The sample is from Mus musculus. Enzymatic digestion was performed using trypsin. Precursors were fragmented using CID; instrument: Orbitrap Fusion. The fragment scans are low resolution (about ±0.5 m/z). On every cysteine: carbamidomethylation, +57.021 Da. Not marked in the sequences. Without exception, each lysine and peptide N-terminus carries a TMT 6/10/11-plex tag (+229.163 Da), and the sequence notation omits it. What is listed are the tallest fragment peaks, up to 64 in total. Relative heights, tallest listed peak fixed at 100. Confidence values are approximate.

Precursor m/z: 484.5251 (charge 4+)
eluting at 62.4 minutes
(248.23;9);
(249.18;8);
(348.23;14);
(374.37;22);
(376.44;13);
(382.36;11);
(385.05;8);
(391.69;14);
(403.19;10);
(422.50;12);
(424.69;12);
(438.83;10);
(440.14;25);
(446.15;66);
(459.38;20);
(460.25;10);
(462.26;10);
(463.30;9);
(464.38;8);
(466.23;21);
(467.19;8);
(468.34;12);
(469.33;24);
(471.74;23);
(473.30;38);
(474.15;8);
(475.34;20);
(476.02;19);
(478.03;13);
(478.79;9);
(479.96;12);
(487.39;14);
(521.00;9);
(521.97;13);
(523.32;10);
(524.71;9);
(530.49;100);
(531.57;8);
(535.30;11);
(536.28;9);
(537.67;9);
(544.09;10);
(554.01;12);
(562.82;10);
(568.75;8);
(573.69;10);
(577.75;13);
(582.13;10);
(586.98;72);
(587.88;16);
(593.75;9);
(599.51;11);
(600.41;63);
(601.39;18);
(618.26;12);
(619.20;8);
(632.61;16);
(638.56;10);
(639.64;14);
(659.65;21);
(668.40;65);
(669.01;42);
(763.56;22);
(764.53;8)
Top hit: SGLIYLTNHINPHAR
Match probability: 0.90
PTMs: only the fixed ones
Monoisotopic mass: 1934.0689 Da
Error: +1.2 ppm
Bonds covered: 6 of 14
Neutral mass: 1934.071 Da
Peak assignments:
- 374.37: b2
- 446.15: y11+++
- 459.38: a3
- 469.33: b3-H2O
- 479.96: y8++
- 487.39: b3
- 530.49: y9++
- 586.98: y10++
- 600.41: b4
- 601.39: b4 iso1
- 668.40: y11++
- 763.56: b5
- 764.53: b5 iso1